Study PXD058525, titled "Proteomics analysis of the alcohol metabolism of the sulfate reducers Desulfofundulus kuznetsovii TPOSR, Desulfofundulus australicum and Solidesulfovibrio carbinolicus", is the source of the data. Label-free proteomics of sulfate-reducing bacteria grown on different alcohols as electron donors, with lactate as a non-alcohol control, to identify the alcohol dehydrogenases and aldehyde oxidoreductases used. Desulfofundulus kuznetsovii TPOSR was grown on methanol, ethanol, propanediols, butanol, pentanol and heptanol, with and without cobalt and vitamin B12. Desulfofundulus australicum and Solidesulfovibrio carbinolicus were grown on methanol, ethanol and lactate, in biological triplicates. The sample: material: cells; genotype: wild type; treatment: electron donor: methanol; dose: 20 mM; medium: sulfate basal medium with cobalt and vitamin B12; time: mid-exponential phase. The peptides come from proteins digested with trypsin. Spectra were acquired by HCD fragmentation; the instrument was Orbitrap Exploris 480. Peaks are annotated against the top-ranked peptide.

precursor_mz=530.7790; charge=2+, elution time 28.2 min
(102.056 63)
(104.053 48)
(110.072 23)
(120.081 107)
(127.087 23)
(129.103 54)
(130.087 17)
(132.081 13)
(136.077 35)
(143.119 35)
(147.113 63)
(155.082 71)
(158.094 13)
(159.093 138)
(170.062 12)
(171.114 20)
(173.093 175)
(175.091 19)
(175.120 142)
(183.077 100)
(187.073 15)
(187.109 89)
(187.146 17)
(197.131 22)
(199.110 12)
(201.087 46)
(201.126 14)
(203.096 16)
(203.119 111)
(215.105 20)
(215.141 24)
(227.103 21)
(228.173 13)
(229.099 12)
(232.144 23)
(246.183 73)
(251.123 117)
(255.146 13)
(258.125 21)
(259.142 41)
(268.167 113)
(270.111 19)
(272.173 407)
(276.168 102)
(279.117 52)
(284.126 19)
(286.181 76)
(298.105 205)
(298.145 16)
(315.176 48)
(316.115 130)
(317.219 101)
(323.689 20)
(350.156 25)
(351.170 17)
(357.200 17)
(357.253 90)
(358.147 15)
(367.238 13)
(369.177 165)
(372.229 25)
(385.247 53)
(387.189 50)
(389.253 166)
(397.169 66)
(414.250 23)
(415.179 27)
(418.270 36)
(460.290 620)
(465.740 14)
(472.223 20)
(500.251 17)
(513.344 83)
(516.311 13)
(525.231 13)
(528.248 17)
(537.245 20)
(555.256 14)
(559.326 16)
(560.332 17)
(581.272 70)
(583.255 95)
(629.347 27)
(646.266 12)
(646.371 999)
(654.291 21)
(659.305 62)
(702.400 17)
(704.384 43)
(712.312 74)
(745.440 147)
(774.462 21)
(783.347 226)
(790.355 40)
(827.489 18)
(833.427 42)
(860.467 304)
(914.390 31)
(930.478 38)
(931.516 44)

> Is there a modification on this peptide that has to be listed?
No.

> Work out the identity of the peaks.
y1 at 175.120, y2 at 276.168, y3 at 389.253, y4 at 460.290, y5 at 646.371, y5++ at 323.689, y6 at 745.440, y7 at 860.467, b2 at 201.087, b3 at 316.115, y1-NH3 at 158.094, y2-NH3 at 259.142, y3-NH3 at 372.229, y5-NH3 at 629.347, y5-NH3++ at 315.176, b2-H2O at 183.077, b3-H2O at 298.105, b5-H2O at 583.255, b6-H2O at 654.291, a1 at 102.056, a2 at 173.093, int. AD at 187.073, int. DV-CO at 187.109, int. IT-CO at 187.146, int. IT-H2O at 197.131, int. DV at 215.105, int. IT at 215.141, int. WA at 258.125, int. ADVW at 472.223, W immonium at 159.093

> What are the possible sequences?
#1 EADVWAITR [high]
Likely co-fragmented peptide: FMAMGSFDR (2+, m/z 531.23): b2 at 279.117, b3 at 350.156, y5 at 581.272, y6 at 712.312, y7 at 783.347, y8 at 914.390